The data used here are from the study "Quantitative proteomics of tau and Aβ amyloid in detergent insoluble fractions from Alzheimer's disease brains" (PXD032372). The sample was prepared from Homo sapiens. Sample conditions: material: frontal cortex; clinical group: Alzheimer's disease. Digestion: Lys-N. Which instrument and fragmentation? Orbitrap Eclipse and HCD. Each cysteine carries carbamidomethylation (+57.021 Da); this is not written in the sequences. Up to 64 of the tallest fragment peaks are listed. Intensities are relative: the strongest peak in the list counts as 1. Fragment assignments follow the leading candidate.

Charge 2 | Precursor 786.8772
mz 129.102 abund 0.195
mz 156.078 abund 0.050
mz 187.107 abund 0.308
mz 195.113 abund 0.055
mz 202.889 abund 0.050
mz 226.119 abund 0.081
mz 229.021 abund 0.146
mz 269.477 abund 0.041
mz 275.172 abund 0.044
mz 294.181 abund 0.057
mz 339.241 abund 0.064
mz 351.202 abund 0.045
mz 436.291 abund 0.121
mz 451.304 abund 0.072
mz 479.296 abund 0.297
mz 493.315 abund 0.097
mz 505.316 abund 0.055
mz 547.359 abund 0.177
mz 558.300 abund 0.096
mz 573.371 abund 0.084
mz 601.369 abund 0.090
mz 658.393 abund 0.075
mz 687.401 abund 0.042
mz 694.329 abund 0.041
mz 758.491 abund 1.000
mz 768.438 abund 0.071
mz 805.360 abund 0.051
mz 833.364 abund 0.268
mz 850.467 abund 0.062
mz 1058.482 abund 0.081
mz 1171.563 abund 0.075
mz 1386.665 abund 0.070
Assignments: 187.107: y2; 833.364: b8; 1058.482: b10; 1171.563: b11; 1386.665: b13
Match: KMADCGGLPQISQPA
Reliability: highly likely, 90%
Mods: only the fixed ones | Chemical formula: C65H109N19O22S2 | Calculated monoisotopic mass: 1571.7436 Da | Precursor error: -2.4 ppm | Matched intensity: 20% | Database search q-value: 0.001 | From protein: Protein NDRG1 (NDRG1, Q92597) | Protein positions: 285-299 | Organism: Homo sapiens | Precursor neutral mass: 1571.740 Da